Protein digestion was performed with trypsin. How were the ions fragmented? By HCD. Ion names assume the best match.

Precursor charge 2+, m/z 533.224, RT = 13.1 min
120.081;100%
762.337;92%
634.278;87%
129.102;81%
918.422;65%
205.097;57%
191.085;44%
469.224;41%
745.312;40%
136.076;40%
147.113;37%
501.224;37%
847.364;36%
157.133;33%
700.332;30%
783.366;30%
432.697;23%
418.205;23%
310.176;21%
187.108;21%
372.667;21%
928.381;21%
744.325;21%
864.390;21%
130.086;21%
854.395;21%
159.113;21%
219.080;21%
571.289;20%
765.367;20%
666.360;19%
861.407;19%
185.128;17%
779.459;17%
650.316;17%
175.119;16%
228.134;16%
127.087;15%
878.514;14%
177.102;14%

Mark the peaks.
147.11: y1, 310.18: y2, 571.29: y4, 700.33: y5, 847.36: y6, 219.08: b2, 129.10: y1-H2O, 130.09: y1-NH3, 783.37: y6-CH4SO, 191.09: a2, 501.22: p-CH4SO++, 120.08: imm. F, 136.08: imm. Y

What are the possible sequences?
{"M(+15.99)AM(+15.99)EFNYK": "very high"}

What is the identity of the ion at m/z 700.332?
The peak at m/z 700.332 is assigned to y5, which represents the last 5 residues (EFNYK), charge 1+.

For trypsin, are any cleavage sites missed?
No missed cleavages.

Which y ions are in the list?
y1, y2, y4, y5 and y6.